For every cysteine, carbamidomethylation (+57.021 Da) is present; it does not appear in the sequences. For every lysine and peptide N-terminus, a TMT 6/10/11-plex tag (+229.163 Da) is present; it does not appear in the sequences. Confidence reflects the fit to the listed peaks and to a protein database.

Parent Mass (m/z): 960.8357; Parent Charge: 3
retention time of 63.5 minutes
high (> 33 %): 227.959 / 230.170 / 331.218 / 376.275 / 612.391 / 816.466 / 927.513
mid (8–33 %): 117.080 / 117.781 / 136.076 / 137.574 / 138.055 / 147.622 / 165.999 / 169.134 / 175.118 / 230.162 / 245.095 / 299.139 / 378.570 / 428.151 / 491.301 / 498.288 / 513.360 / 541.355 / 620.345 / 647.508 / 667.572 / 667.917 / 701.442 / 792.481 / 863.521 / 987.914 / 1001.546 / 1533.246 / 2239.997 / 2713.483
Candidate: TPLAPM(ox)APTNTGGVYYGQPVEDK
Probability: 90%
Modifications: oxidation on M6
Calculated monoisotopic mass: 2879.4781 Da
Precursor mass error: +2.5 ppm
Explained intensity: 60%
Bond coverage: 9 of 22
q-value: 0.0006
Species: Drosophila melanogaster
Identified fragments: 136.076: Y immonium, 230.170: whole tag, 245.095: int PM(ox), 331.218: b(1), 376.275: y(1), 491.301: y(2), 513.360: a(3), 541.355: b(3), 612.391: b(4), 620.345: y(3), 792.481: b(6)-CH4SO, 816.466: y(5), 863.521: b(7)-CH4SO, 927.513: b(7), 1001.546: y(7)

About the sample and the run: The sample was prepared from Drosophila melanogaster. Recorded for this sample: material: embryos; time: 18-24 h after egg laying; extract: anti-HA immunoprecipitation; mixed conditions: BRWD3-HA IP and Oregon-R control IP, 3 replicates each. Proteolytic enzyme: trypsin. The measurements used Orbitrap Fusion as the mass spectrometer and HCD for fragmentation.